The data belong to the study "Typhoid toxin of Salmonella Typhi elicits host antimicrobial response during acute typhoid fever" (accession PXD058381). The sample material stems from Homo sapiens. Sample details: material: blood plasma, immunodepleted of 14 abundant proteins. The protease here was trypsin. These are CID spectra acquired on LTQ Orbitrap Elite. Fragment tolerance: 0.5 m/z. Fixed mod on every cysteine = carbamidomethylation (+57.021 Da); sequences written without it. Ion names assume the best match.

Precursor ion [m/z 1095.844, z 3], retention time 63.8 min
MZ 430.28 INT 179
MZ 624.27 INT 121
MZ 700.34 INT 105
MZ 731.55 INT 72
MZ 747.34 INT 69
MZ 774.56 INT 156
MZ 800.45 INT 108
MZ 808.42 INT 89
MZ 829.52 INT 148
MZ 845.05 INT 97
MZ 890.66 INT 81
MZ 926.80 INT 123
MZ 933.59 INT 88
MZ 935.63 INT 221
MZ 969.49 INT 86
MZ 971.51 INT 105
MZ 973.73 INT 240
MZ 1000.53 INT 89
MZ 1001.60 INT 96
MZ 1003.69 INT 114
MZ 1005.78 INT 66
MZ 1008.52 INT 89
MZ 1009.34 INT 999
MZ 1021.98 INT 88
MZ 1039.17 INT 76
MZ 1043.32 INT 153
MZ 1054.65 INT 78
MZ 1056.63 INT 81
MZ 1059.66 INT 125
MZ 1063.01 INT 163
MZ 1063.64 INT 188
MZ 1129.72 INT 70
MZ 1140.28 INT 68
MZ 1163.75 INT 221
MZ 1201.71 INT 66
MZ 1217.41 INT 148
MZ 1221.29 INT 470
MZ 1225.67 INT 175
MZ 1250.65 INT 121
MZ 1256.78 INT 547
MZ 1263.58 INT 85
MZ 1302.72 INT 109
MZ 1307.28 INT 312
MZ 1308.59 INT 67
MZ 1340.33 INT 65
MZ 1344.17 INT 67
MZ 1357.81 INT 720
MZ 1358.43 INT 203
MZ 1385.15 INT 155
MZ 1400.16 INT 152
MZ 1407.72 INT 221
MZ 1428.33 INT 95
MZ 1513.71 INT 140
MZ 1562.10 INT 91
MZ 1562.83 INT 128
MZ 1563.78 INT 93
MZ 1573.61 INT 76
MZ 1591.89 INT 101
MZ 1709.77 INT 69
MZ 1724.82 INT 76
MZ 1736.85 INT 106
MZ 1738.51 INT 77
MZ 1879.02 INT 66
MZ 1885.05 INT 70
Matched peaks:
m/z 430.28: y4
m/z 829.52: y8
m/z 935.63: y18²⁺
m/z 624.27: y18³⁺
m/z 1043.32: y20²⁺
m/z 1163.75: y23²⁺
m/z 1221.29: y24²⁺
m/z 1256.78: y25²⁺
m/z 1307.28: y26²⁺
m/z 1513.71: y30²⁺
m/z 1009.34: y30³⁺
m/z 1129.72: b12
m/z 1428.33: b29²⁺
m/z 1054.65: b11-H2O
m/z 1357.81: y13 or y27²⁺
Peptide call: DGSPDVTTADIGANTPDATKGCPDVQASLPDAK at M+1 (0.45); alternatively DGSPDVTTADIGAN[Deamidated]TPDATKGCPDVQASLPDAK (0.25); alternatively none of these (0.30)